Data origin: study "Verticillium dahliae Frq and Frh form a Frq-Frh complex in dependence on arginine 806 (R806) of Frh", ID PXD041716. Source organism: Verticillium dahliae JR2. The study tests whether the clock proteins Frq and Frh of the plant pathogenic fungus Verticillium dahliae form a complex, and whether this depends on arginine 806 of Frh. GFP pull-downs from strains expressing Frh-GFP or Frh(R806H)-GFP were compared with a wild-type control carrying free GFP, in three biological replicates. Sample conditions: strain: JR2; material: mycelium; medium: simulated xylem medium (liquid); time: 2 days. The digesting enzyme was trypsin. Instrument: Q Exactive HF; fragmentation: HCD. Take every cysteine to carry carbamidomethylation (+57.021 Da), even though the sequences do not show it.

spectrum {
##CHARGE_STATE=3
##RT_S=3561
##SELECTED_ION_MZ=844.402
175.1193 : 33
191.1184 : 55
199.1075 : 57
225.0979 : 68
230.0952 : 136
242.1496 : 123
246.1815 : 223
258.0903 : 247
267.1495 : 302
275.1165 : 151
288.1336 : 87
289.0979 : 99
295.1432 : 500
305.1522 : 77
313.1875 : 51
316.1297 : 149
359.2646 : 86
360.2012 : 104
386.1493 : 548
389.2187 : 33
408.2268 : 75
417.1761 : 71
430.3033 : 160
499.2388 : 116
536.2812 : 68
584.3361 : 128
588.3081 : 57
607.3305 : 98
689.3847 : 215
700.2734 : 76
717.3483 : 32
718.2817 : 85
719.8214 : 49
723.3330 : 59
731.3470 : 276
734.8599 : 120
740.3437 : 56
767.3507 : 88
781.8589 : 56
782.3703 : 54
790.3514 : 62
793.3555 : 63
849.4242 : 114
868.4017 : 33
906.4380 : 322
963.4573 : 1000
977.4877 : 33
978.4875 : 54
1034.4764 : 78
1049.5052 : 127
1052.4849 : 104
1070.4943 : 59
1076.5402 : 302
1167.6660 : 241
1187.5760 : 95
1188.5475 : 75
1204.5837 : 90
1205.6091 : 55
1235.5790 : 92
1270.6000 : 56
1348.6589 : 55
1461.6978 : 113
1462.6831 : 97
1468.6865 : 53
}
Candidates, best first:
1) FFIQACTTTPCQLGGCGSDAIVK (prob. 99%)
Modifications: only the fixed ones | Intensity explained: 67% | Taxon: Verticillium dahliae | Measured neutral mass: 2530.184 Da | Residues the ladder does not order: P10-C11, G17-D19, V22-K23
Fragment annotation: y10 (963.4573); internal PCQ (386.1493); b2 (295.1432); y9 (906.4380); a2 (267.1495); y11 (1076.5402); y14++ (731.3470); internal PC (258.0903); y2 (246.1815); y7 (689.3847); y4 (430.3033); internal PC-CO (230.0952); internal IQ (242.1496); y8 (849.4242); y14 (1461.6978); b9-H2O (1052.4849); internal CQ (289.0979); b5 (607.3305); y12-NH3 (1187.5760); y12 (1204.5837); b6 (767.3507); y3 (359.2646); b3 (408.2268); b4 (536.2812); b9 (1070.4943); internal TP (199.1075); y15++ (781.8589); internal IQA (313.1875); b7 (868.4017); internal FIQ (389.2187)